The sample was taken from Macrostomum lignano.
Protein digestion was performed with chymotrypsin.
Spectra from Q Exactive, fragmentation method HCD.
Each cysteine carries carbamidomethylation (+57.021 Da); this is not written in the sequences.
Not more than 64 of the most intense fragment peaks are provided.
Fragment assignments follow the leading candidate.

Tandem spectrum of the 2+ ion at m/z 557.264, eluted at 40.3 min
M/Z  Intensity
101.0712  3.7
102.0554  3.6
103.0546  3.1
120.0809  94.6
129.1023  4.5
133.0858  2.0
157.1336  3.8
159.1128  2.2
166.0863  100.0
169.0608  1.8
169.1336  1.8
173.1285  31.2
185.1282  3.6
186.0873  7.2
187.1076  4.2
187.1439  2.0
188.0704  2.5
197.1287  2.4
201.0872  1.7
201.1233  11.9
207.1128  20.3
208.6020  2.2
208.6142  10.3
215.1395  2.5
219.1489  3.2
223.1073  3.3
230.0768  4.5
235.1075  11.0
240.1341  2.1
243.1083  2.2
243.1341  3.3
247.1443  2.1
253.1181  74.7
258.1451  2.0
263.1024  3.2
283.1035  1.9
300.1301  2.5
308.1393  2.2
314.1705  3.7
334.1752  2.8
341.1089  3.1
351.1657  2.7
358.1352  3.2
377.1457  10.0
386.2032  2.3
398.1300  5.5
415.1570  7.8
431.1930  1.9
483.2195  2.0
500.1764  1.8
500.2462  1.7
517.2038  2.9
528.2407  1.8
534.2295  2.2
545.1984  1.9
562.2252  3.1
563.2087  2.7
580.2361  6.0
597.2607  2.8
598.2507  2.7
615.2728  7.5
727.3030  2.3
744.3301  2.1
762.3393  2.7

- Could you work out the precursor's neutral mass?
  The value is 1112.513 Da, the product of (m/z − 1.00728) and 2.

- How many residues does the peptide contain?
  A total of 10 residues.

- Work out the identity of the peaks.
  166.0863 y_1, 253.1181 y_2, 201.1233 b_2, 258.1451 b_3, 386.2032 b_4, 500.2462 b_5, 615.2728 b_6, 762.3393 b_7, 235.1075 y_2-H2O, 334.1752 y_3-H2O, 240.1341 b_3-H2O, 483.2195 b_5-NH3, 597.2607 b_6-H2O, 598.2507 b_6-NH3, 744.3301 b_7-H2O, 173.1285 a_2, 159.1128 int VS-CO, 186.0873 int GQ, 187.1076 int VS, 219.1489 int FV-CO, 230.0768 int ND, 243.1083 int QN, 247.1443 int FV, 263.1024 int DF, 300.1301 int GQN, 358.1352 int QND, 377.1457 int NDF, 415.1570 int GQND, 101.0712 Imm-Q, 120.0809 Imm-F

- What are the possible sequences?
  SLGQNDFVSF - secure